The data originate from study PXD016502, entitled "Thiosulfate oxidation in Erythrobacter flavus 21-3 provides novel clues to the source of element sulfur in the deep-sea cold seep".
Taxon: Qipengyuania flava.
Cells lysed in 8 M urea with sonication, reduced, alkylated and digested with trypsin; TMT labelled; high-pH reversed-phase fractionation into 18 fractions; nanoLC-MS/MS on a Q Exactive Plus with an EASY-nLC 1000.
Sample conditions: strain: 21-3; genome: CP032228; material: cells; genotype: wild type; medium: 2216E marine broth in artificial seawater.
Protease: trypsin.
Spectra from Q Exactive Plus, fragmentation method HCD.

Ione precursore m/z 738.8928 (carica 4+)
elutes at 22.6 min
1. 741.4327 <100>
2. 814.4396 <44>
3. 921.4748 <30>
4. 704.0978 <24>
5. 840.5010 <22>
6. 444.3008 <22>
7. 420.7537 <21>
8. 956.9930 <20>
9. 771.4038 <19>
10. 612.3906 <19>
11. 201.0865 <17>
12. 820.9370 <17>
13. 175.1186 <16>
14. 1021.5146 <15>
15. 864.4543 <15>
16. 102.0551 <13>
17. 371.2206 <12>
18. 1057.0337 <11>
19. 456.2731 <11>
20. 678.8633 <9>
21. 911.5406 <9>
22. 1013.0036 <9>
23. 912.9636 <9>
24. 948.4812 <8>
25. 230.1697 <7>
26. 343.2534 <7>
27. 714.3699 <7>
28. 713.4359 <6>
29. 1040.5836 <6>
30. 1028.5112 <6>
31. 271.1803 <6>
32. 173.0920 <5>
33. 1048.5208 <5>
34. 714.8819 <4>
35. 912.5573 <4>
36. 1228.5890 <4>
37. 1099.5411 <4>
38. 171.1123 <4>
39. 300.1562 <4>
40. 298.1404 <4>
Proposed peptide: [TMT6plex]-LTPAEVAEANSVNAGTLRDPQTLAER
Certainty: high
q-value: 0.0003 | Protein match: Ubiquinol-cytochrome c reductase iron-sulfur subunit (petA, A0A222ER93) | Location: 88-113 | Taxon: Qipengyuania flava | Order not fixed by the main ion series: P3-A4, N13-A14, G15-D19, P20-E25
Fragment assignments: {"b5": 741.4327, "y7": 814.4396, "y17++": 921.4748, "b6": 840.5010, "b2": 444.3008, "y18++": 956.9930, "y14++": 771.4038, "b4": 612.3906, "internal-AE": 201.0865, "y15++": 820.9370, "y1": 175.1186, "y19++": 1021.5146, "y16++": 864.4543, "imm. E": 102.0551, "y20++": 1057.0337, "y12++": 678.8633, "b7": 911.5406, "y19-NH3++": 1013.0036, "y17-NH3++": 912.9636, "y18-NH3++": 948.4812, "intact tag": 230.1697, "b1": 343.2534, "a5": 713.4359, "b8": 1040.5836, "internal-AE-CO": 173.0920, "y20-NH3++": 1048.5208, "internal-VA": 171.1123, "internal-AEV": 300.1562, "internal-PAE": 298.1404}